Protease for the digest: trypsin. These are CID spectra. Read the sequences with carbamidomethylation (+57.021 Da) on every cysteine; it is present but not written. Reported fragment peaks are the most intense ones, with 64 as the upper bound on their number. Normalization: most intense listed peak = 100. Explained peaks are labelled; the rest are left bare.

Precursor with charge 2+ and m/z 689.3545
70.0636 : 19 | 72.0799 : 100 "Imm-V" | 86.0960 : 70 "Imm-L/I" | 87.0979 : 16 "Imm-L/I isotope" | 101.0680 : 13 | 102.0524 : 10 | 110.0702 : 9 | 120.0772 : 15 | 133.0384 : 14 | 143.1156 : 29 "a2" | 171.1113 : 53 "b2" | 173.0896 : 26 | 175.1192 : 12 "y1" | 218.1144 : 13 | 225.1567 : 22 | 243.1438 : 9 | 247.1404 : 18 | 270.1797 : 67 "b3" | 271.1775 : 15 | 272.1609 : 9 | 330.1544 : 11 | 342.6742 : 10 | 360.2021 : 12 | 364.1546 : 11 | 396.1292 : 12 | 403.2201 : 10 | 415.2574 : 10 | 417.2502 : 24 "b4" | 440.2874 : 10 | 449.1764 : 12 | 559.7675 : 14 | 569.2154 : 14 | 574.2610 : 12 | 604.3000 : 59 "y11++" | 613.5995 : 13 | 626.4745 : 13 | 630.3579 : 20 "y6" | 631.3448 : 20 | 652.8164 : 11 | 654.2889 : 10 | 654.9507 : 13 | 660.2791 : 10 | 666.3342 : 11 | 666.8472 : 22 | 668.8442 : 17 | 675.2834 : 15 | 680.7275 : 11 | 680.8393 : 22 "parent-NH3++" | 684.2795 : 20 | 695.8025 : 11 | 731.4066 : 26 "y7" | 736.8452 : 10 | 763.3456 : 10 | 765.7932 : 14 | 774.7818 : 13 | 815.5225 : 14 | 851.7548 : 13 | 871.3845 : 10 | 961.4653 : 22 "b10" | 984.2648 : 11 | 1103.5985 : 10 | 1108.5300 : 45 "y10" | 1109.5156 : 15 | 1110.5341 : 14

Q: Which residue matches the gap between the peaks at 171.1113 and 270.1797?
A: gap=99.0684; residue=valine (V); residue mass=99.0684

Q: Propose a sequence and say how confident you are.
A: GLVFDDTGGVLER (very high)

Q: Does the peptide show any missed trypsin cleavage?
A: There are none.